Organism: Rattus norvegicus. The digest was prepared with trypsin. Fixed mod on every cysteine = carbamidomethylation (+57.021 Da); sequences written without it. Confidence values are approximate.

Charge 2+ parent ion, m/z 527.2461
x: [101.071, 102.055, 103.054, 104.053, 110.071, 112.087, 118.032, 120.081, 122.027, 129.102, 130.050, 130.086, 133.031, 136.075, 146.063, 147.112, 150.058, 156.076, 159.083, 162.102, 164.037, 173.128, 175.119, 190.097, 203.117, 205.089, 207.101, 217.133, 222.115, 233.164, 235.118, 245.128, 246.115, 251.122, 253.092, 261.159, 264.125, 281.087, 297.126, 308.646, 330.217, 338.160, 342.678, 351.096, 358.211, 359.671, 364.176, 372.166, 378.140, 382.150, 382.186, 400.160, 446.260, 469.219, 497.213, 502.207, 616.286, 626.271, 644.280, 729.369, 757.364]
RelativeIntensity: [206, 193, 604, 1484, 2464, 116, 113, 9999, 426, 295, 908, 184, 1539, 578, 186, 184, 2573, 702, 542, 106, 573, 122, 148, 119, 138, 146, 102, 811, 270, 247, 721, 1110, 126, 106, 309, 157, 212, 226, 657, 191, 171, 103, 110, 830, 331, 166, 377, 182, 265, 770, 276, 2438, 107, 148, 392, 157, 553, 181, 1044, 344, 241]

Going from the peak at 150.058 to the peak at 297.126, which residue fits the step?
Subtraction gives 147.068, which matches the residue mass of phenylalanine (F) (147.068).

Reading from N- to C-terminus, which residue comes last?
M (methionine).

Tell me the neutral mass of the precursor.
From (m/z − 1.00728) × 2 we get 1052.478 Da.

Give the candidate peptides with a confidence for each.
FDHPFIFM [probable, 95%]

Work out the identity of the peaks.
F immonium = 120.081, y1 = 150.058, H immonium = 110.071, b3 = 400.160, M immonium = 104.053, internal-PF = 245.128, b5 = 644.280, internal-PF-CO = 217.133, b3-H2O = 382.150, internal-HP = 235.118, y2 = 297.126, a5 = 616.286, b4 = 497.213, a6 = 729.369, internal-PFI = 358.211, internal-DH = 253.092, internal-HPF = 382.186, internal-FI-CO = 233.164, b6 = 757.364, a3 = 372.166, b5-H2O = 626.271, internal-FI = 261.159, a4 = 469.219

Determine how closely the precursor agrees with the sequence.
Error in ppm: -1.3 (calculated m/z 527.2468).

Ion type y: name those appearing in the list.
y1 and y2.

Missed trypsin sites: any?
Missed sites: 0.